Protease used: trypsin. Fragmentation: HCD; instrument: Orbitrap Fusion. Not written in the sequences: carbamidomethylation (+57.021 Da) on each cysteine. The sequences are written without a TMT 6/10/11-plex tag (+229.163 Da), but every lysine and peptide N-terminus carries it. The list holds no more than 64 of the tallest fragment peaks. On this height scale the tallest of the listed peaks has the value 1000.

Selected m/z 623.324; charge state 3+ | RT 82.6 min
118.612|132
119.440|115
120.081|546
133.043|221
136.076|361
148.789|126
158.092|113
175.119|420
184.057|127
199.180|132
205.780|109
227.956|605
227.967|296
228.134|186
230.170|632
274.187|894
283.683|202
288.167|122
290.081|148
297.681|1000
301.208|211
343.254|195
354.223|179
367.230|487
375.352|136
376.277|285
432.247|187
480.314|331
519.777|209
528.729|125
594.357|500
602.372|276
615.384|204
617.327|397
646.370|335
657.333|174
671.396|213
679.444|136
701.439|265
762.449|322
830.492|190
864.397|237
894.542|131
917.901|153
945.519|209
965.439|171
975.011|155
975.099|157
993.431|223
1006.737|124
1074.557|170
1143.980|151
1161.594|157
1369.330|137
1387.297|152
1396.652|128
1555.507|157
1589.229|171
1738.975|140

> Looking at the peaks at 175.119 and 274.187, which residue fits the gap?
Gap 99.068: valine (V), residue mass 99.068.

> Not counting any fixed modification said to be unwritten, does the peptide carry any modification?
No reportable modification.

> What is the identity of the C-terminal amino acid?
The residue is arginine (R).

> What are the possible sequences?
AMGQSCELFLIDVR, probability 0.99

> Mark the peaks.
{"274.19": "y2", "230.17": "tag ion", "120.08": "immonium F", "175.12": "y1", "617.33": "b4", "762.45": "y6", "864.40": "b6", "993.43": "b7", "133.04": "immonium C(cam)", "301.21": "b1", "615.38": "y5", "432.25": "b2", "965.44": "a7", "158.09": "y1-17"}

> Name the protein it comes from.
Eukaryotic translation initiation factor 3 subunit I (eIF3i, O02195), residues 115 to 128.

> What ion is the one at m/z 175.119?
The ion y1 accounts for m/z 175.119: the last residue (R), charge 1+.

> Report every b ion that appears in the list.
b1, b2, b4, b6 and b7.

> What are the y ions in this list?
y1, y2, y5 and y6.